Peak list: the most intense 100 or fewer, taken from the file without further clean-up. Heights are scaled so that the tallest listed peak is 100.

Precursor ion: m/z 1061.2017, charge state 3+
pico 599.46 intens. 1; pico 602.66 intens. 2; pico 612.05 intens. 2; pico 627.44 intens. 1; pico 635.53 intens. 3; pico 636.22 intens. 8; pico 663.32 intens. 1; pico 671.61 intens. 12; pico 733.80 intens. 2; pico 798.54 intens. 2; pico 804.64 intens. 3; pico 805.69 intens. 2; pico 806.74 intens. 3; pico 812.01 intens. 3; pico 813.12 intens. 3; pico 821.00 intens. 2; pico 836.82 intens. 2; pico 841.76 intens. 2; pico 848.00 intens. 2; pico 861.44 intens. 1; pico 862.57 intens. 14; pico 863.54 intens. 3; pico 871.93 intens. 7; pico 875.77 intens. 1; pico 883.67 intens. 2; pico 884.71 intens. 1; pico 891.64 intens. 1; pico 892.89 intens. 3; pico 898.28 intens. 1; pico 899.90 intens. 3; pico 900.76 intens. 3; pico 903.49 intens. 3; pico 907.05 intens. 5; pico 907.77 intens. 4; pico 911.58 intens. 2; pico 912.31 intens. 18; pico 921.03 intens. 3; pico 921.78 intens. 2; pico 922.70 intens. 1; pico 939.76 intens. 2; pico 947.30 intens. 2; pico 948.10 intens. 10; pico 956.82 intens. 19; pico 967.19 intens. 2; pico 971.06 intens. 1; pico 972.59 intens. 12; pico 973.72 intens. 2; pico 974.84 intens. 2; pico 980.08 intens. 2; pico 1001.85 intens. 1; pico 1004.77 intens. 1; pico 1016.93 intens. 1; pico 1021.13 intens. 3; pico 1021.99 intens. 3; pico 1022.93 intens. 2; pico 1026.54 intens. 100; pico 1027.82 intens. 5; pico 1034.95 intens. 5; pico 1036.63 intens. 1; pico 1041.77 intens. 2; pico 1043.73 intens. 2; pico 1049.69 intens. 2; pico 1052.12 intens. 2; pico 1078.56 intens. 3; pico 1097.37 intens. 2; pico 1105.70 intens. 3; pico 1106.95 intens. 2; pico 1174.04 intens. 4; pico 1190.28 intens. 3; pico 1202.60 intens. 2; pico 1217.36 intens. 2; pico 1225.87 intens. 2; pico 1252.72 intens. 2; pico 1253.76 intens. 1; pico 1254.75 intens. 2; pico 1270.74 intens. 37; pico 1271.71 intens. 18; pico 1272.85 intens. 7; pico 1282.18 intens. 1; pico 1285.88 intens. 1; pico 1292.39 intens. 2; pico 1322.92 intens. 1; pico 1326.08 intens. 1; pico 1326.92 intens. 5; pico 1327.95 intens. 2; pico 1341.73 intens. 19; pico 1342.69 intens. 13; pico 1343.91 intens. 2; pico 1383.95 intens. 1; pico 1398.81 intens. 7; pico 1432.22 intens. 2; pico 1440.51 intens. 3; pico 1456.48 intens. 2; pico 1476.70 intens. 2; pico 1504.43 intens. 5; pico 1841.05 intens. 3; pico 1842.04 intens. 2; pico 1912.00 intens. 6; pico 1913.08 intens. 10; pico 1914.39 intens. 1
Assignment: (cam)-LVQSTDGYAGHVIIETVAPNSPAAMADLQR
Certainty: outside chance
Alternatives: LVQSTD(cam)GYAGHVIIETVAPNSPAAMADLQR (outside chance); LVQSTDGYAGH(cam)VIIETVAPNSPAAMADLQR (outside chance)
Same sequence; the site is what is uncertain.
Neutral mass: 3180.583 Da
Fragment annotation, taking the likeliest candidate: 636.22 [y12++]; 671.61 [y13++]; 804.64 [y7]; 805.69 [y7 M+1]; 812.01 [b15-H2O++]; 821.00 [b15++]; 862.57 [b16-H2O++]; 883.67 [y17-H2O++]; 903.49 [b8-H2O]; 912.31 [b17-H2O++]; 921.03 [b17++]; 956.82 [b18++]; 972.59 [y9]; 973.72 [y9 M+1]; 1105.70 [b21++]; 1252.72 [y12-H2O]; 1253.76 [y12-H2O M+1]; 1270.74 [y12]; 1271.71 [y12 M+1]; 1341.73 [y13]; 1342.69 [y13 M+1]; 1398.81 [b13]; 1440.51 [b28++]; 1504.43 [b29++]; 1841.05 [b17]; 1842.04 [b17 M+1]; 1912.00 [b18]

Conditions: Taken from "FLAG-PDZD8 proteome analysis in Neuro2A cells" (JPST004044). Source organism: Mus musculus. Sample conditions: strain: Neuro2A; material: cells; extract: FLAG immunoprecipitate. The digest was prepared with trypsin. Analysis was carried out on LTQ Orbitrap. The fragment scans are low resolution (about ±0.5 m/z).